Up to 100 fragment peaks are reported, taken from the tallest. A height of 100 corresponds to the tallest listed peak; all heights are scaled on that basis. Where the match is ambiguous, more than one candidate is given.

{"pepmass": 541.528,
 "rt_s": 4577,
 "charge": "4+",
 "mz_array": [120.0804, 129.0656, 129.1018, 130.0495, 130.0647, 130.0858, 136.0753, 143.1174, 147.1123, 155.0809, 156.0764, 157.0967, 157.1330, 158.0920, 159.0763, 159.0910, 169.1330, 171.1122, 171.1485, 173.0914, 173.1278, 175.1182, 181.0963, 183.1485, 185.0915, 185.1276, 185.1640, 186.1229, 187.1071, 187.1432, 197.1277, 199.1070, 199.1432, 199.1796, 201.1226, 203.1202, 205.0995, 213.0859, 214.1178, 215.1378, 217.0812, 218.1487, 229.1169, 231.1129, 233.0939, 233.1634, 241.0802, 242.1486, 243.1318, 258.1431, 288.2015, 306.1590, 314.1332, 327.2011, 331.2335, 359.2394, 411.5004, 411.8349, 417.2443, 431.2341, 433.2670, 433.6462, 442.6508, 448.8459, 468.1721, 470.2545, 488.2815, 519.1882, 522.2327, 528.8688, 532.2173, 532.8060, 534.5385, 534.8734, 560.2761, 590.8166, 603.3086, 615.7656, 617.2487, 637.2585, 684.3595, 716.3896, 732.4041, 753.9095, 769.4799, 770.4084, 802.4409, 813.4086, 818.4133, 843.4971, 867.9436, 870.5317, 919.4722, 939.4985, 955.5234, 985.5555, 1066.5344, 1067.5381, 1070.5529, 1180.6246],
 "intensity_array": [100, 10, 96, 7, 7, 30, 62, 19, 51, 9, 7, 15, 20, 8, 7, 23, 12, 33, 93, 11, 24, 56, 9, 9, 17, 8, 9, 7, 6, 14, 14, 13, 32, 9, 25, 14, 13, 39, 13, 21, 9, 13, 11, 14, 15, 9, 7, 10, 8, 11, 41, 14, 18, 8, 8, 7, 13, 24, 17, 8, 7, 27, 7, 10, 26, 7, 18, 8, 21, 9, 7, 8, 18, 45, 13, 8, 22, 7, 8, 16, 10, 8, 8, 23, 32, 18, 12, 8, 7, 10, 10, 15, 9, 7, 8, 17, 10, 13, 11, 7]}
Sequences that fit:
  PTMVVEWLHDGKPLEAANR (confidence 0.90)
Mods: none | Intensity explained: 12% | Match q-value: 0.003 | Protein match: Titin (Ttn, A2ASS6) | Protein positions: 1738-1756 | Protein's organism: Mus musculus | Termini: one end was not made by the enzyme
Explained peaks:
y1 175.1182
y4 431.2341
y5 560.2761
y7 770.4084
y9 955.5234
y10 1070.5529
y14^2 818.4133
y15^2 867.9436
b2 199.1070
y1-NH3 158.0920
b2-H2O 181.0963
a2 171.1122
imm W 159.0910

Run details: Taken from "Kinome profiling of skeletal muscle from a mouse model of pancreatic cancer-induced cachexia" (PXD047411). The sample was sourced from Mus musculus. Recorded for this sample: strain: C57BL/6J; material: quadriceps muscle; extract: multiplexed kinase inhibitor bead enrichment. Protein digestion was performed with trypsin. Fragmentation by HCD; spectra measured on Q Exactive HF.